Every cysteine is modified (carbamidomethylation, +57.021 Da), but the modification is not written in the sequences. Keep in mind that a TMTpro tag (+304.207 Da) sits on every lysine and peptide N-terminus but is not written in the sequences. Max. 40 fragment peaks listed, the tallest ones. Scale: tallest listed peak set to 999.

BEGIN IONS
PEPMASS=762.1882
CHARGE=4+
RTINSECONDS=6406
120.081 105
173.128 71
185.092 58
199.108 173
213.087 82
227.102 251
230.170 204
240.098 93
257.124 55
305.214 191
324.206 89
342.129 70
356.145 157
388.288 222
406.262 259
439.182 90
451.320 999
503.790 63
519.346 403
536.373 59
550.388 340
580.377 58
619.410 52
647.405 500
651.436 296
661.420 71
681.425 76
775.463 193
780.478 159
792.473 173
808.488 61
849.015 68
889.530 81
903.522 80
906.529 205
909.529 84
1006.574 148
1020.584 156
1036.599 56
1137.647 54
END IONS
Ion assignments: y1 451.320; b3 647.405; b2 519.346; y2 550.388; y3 651.436; b1 406.262; internal-PE 227.102; b10++ 906.529; b4 775.463; intact tag 305.214; b8++ 792.473; internal-PE-CO 199.108; y4 780.478; internal-PEE 356.145; b12++ 1020.584; y6 1006.574; F immonium 120.081; y5 909.529; internal-DP 213.087; b5 903.522; internal-TFK 681.425; internal-KID 661.420; internal-DPE 342.129; b9++ 849.015; y6++ 503.790; internal-FKID 808.488; internal-FK 580.377; internal-DP-CO 185.092; internal-QQ 257.124; a3 619.410
Peptide: TLQQQTFKIDIDPEETVK
Match probability: 99%
Alternatives: none in contention
Mods: only the fixed ones; Elemental formula: C118[13C]21H228N26[15N]6O42; Monoisotopic mass: 3044.7216 Da; Precursor error: +0.7 ppm; Explained intensity: 85%; Bond coverage: 14 of 17; Organism: Homo sapiens; Residues the ladder does not order: T6-K8, I11-D12

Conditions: Sample from Homo sapiens. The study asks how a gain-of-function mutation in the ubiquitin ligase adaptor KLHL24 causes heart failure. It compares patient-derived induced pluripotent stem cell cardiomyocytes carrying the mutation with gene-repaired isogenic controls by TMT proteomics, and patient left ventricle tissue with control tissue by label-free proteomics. Proteins were proteolysed with trypsin. Measured on Orbitrap Exploris 480 (HCD).